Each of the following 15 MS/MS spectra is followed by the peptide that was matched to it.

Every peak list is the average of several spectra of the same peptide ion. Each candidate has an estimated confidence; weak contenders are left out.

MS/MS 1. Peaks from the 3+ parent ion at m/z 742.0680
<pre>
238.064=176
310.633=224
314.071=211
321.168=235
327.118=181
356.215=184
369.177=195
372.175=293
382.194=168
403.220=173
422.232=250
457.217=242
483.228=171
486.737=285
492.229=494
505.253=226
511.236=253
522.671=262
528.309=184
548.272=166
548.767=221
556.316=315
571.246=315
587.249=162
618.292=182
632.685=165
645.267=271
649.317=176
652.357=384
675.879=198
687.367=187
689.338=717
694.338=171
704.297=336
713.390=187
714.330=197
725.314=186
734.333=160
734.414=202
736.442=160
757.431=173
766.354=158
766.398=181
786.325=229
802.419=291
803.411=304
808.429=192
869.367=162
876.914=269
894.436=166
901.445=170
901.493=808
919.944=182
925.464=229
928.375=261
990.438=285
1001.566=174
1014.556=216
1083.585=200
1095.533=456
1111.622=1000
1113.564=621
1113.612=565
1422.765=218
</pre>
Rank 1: LPDGGLVNM[+15.9949]SLPIVLAIGDADK [strong]
Order not fixed by the main ion series: L1-V7, M9-L11, I17-K22
Fragment annotation: y6 (618.292), y7 (689.338), y8 (802.419), y9 (901.493), y10 (1014.556), y11 (1111.622), y11++ (556.316), b7 (652.357), b8 (766.398), b11 (1113.564), b14 (1422.765), b11-H2O (1095.533)

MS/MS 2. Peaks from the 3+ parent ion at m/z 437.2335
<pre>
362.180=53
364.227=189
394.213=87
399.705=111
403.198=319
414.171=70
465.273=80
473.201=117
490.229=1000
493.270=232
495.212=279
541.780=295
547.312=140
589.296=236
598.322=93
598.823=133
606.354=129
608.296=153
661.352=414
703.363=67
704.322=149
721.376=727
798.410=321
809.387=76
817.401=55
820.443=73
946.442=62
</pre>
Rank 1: LLHELDVSNNR [very strong]
Order not fixed by the main ion series: L1-H3, N9-R11
Fragment annotation: y3 (403.198), y4 (490.229), y5 (589.296), y6 (704.322), y7 (817.401), y8 (946.442), b3 (364.227), b4 (493.270), b5 (606.354), b6 (721.376), b7 (820.443), y4-NH3 (473.201), b6-H2O (703.363), a4 (465.273), internal HELD (495.212)

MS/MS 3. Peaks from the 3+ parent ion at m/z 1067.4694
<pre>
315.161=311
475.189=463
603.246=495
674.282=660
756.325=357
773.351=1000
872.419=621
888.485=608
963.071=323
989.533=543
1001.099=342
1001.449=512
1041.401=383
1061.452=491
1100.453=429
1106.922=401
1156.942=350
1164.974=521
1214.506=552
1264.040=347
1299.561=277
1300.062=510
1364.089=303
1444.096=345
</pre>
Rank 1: NSLC[+57.0215]QAVVEGTGDHC[+57.0215]C[+57.0215]EYMTGGC[+57.0215]VVVLGK [strong]
Order not fixed by the main ion series: N1-L3, G10-M19, G21-K29
Fragment annotation: y9 (888.485), y10 (989.533), y20++ (1100.453), y21++ (1164.974), y22++ (1214.506), y23++ (1264.040), y24++ (1299.561), b3 (315.161), b4 (475.189), b5 (603.246), b6 (674.282), b7 (773.351), b8 (872.419), b9 (1001.449), b20++ (1156.942), b7-NH3 (756.325), precursor-H2O+++ (1061.452), y24++ M+1 (1300.062)

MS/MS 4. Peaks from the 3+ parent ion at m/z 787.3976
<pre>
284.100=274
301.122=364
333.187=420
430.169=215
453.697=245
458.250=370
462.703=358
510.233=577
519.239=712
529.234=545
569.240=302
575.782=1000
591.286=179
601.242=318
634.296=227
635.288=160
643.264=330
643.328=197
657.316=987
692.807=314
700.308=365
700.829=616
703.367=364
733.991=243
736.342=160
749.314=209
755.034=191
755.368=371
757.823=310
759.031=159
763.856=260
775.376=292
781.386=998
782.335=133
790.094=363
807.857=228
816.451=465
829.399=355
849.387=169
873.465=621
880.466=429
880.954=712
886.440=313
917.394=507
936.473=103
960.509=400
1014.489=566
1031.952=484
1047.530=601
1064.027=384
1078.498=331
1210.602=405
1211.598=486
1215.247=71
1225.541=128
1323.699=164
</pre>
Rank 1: PHGHGDVHSLLYSSGLLEQWK [very strong]
Order not fixed by the main ion series: H2-D6, H8-S9, L17-Q19, W20-K21
Fragment annotation: y2 (333.187), y5 (703.367), y6 (816.451), y7 (873.465), y8 (960.509), y9 (1047.530), y10 (1210.602), y11 (1323.699), y15++ (880.466), y20+++ (755.034), b6 (601.242), b6++ (301.122), b7 (700.308), b9++ (462.703), b10++ (519.239), b11++ (575.782), b12++ (657.316), b13++ (700.829), b16++ (829.399), b19++ (1014.489), b9-H2O++ (453.697), b10-H2O++ (510.233), b15-H2O++ (763.856), precursor-H2O+++ (781.386), y20+++ M+1 (755.368), y15++ M+1 (880.954), y10 M+1 (1211.598)

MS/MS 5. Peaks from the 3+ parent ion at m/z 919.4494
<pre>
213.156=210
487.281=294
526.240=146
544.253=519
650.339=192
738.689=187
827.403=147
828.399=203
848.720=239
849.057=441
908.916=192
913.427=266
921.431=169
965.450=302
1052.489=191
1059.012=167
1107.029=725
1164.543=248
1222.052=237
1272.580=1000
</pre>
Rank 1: LVTDDPSVIDSSLAQYGDMVYPDKK [strong]
Order not fixed by the main ion series: L1-V2, P6-V8, D10-Y16, G17-V20, P22-K25
Fragment annotation: y4 (487.281), y5 (650.339), y9 (1052.489), y16++ (908.916), y17++ (965.450), y20++ (1107.029), y21++ (1164.543), y22++ (1222.052), y23++ (1272.580), y23+++ (848.720), b2 (213.156), b5 (544.253), b8 (827.403), b5-H2O (526.240), precursor-H2O+++ (913.427), y23+++ M+1 (849.057)

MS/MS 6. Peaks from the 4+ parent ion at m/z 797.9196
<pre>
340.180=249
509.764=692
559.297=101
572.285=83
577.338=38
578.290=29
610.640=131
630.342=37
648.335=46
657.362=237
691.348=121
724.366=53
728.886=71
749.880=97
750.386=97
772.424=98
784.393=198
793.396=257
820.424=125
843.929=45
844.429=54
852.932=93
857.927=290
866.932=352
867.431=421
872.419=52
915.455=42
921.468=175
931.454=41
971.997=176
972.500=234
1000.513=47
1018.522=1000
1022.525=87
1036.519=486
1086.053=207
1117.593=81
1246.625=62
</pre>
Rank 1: LNVLHWHIIDEQSFPLEVPTYPNLWK [strong]
Order not fixed by the main ion series: L1-H5, W6-Q12, P22-K26
Fragment annotation: y5 (657.362), y6 (820.424), y7 (921.468), y8 (1018.522), y8++ (509.764), y9 (1117.593), y9++ (559.297), y10 (1246.625), y12++ (728.886), b5 (577.338), b12++ (749.880), b13++ (793.396), b14++ (866.932), b14+++ (578.290), b15++ (915.455), b15+++ (610.640), b16++ (971.997), b16+++ (648.335), b17++ (1036.519), b17+++ (691.348), b18++ (1086.053), b18+++ (724.366), y8-H2O (1000.513), b13-H2O++ (784.393), b14-H2O++ (857.927), internal PLE (340.180), b12++ M+1 (750.386), b14++ M+1 (867.431), b16++ M+1 (972.500)

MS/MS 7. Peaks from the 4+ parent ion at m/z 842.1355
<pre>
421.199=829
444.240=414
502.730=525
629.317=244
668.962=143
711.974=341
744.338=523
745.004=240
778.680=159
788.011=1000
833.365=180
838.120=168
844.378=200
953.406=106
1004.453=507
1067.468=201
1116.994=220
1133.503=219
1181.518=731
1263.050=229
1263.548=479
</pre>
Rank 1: MAYGHNEQDMVLLHHEVEVEYPDGQPAEK [strong]
Order not fixed by the main ion series: M1-E16, G24-Q25, P26-K29
Fragment annotation: y4 (444.240), y6 (629.317), y7 (744.338), y8++ (421.199), y9 (1004.453), y9++ (502.730), y10 (1133.503), b16++ (953.406), b17+++ (668.962), b18++ (1067.468), b18+++ (711.974), b19++ (1116.994), b19+++ (745.004), b20++ (1181.518), b20+++ (788.011), b21++ (1263.050), b21++ M+1 (1263.548)

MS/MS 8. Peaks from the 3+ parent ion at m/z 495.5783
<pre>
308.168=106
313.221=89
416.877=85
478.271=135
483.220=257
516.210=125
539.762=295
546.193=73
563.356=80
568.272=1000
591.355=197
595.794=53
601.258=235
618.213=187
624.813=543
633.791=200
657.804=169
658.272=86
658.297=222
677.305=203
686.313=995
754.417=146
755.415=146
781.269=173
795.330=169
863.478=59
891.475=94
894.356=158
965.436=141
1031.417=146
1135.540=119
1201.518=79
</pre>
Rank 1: LGLGLHLYHEDMS [very strong]
Order not fixed by the main ion series: G4-L5, H9-D11, M12-S13
Fragment annotation: y5 (618.213), y6 (781.269), y7 (894.356), y8 (1031.417), y8++ (516.210), y10 (1201.518), y10++ (601.258), y11++ (657.804), y12++ (686.313), b6 (591.355), b11++ (624.813), y12-H2O++ (677.305), a6 (563.356), internal GLH (308.168), y11++ M+1 (658.297)

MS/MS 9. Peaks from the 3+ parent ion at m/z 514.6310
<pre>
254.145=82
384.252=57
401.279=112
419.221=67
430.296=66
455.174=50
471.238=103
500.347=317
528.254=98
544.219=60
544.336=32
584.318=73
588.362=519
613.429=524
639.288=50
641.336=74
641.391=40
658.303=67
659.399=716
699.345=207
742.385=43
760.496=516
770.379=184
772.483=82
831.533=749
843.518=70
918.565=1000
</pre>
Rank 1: LLEDLDALAGTIAVK [very strong]
Order not fixed by the main ion series: L1-D4, G10-T11, I12-K15
Fragment annotation: y4 (430.296), y6 (588.362), y7 (659.399), y8 (772.483), y9 (843.518), b4 (471.238), b5 (584.318), b6 (699.345), b7 (770.379), y7-H2O (641.391), a7 (742.385)

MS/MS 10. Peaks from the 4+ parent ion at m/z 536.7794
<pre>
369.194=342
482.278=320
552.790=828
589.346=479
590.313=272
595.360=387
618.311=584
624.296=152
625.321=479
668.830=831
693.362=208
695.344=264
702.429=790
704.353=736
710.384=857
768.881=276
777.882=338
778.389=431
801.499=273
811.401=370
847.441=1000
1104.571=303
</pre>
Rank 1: LLAYEFATMGSLHDILHGR [very strong]
Order not fixed by the main ion series: L1-E5, G10-L12, H17-R19
Fragment annotation: y3 (369.194), y4 (482.278), y5 (595.360), y6 (710.384), y7 (847.441), y10 (1104.571), y10++ (552.790), y11++ (618.311), y12++ (668.830), y13++ (704.353), y14++ (777.882), b5 (590.313), y6-NH3 (693.362), y13-H2O++ (695.344), y14-H2O++ (768.881), y14++ M+1 (778.389)

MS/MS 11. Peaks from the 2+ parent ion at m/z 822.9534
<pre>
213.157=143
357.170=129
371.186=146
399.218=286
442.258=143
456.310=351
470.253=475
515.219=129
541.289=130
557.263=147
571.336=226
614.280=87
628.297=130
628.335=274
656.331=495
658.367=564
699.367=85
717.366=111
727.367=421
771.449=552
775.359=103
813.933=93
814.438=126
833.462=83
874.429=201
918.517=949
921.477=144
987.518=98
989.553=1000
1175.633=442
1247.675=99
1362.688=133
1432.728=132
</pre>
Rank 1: LVADAWAFLSDPVLK [very strong]
Order not fixed by the main ion series: L1-V2, A3-D4, P12-K15
Fragment annotation: y4 (456.310), y5 (571.336), y6 (658.367), y7 (771.449), y8 (918.517), y9 (989.553), y10 (1175.633), y13 (1432.728), b2 (213.157), b4 (399.218), b5 (470.253), b6 (656.331), b7 (727.367), b8 (874.429), b9 (987.518), a5 (442.258), a6 (628.335), a7 (699.367), precursor-H2O++ (813.933), internal VADA (357.170), precursor-H2O++ M+1 (814.438)

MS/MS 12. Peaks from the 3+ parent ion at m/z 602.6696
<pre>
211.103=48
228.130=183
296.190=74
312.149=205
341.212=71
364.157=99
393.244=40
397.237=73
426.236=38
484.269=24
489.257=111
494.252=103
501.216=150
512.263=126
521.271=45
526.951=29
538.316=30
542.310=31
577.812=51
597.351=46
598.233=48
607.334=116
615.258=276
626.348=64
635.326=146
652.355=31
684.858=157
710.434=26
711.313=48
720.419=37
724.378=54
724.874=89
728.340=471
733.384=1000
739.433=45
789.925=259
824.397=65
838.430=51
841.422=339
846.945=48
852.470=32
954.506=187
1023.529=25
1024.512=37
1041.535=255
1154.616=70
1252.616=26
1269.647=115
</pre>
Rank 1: LNLPVDLSLILNHC[+57.0215]GK [very strong]
Order not fixed by the main ion series: C14-K16
Fragment annotation: y3 (364.157), y4 (501.216), y5 (615.258), y6 (728.340), y7 (841.422), y8 (954.506), y9 (1041.535), y9++ (521.271), y10 (1154.616), y10++ (577.812), y11 (1269.647), y11++ (635.326), y12++ (684.858), y13++ (733.384), y13+++ (489.257), y14++ (789.925), y14+++ (526.951), y15++ (846.945), b2 (228.130), b3 (341.212), b6 (652.355), b8 (852.470), y5-NH3 (598.233), y6-NH3 (711.313), y7-NH3 (824.397), y9-H2O (1023.529), y9-NH3 (1024.512), y9-H2O++ (512.263), y11-NH3 (1252.616), y13-H2O++ (724.378), y13-NH3++ (724.874), y15-NH3++ (838.430), b2-NH3 (211.103), internal PVD (312.149)

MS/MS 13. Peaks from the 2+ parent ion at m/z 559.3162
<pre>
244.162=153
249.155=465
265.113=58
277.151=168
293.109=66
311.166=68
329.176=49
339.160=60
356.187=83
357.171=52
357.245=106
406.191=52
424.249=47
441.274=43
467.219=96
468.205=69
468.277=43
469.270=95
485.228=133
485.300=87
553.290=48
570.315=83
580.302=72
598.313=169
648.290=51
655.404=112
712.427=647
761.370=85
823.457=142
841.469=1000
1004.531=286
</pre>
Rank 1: LYEGGIQLPK [very strong]
Order not fixed by the main ion series: G5-I6, P9-K10
Fragment annotation: y2 (244.162), y3 (357.245), y4 (485.300), y6 (655.404), y7 (712.427), y8 (841.469), y9 (1004.531), b2 (277.151), b3 (406.191), b7 (761.370), y4-NH3 (468.277), y8-H2O (823.457), a2 (249.155), internal YE-CO (265.113), internal YE (293.109), internal GGIQ (356.187), internal EGGI (357.171)

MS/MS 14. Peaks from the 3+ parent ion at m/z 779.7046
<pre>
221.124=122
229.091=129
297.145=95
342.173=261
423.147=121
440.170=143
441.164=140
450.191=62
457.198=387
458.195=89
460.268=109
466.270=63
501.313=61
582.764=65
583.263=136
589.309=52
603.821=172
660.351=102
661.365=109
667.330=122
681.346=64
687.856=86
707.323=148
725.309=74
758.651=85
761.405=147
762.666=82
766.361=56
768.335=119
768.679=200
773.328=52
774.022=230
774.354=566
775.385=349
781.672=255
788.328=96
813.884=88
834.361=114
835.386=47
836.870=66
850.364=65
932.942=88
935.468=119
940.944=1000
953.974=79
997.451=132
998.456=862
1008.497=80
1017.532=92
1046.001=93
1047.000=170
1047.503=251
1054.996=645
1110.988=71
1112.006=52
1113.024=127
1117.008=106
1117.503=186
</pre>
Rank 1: NNLDPLGQHSDEEIWEALEK [very strong]
Order not fixed by the main ion series: P5-L6, G7-E12, A17-K20
Fragment annotation: y4 (460.268), y5 (589.309), y6 (775.385), y8 (1017.532), y16++ (940.944), y17++ (998.456), y18++ (1054.996), y19++ (1112.006), b2 (229.091), b3 (342.173), b4 (457.198), b6 (667.330), b13++ (725.309), y18-H2O++ (1046.001), b4-NH3 (440.170), b7-NH3 (707.323), b8-NH3 (835.386), b14-NH3++ (773.328), precursor-NH3+++ (774.022), b4 M+1 (458.195), precursor-NH3+++ M+1 (774.354)

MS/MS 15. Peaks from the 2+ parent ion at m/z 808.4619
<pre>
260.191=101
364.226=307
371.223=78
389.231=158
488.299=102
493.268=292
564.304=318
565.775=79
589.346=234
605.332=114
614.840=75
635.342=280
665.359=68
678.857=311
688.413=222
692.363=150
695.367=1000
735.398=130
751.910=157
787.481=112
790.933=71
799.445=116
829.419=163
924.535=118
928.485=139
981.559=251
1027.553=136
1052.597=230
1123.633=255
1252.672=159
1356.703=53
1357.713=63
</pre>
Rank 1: LLHEAAGHVVTVELK [very strong]
Order not fixed by the main ion series: none
Fragment annotation: y2 (260.191), y3 (389.231), y4 (488.299), y5 (589.346), y6 (688.413), y7 (787.481), y8 (924.535), y9 (981.559), y10 (1052.597), y11 (1123.633), y12 (1252.672), y13++ (695.367), y14++ (751.910), b3 (364.226), b4 (493.268), b5 (564.304), b6 (635.342), b7 (692.363), b8 (829.419), b9 (928.485), b10 (1027.553), b13 (1356.703), b13++ (678.857), b14++ (735.398), y3-H2O (371.223), b12-H2O++ (605.332), precursor-H2O++ (799.445), b13 M+1 (1357.713)

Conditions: Derived from Zea mays. Peptide fragmentation: CID.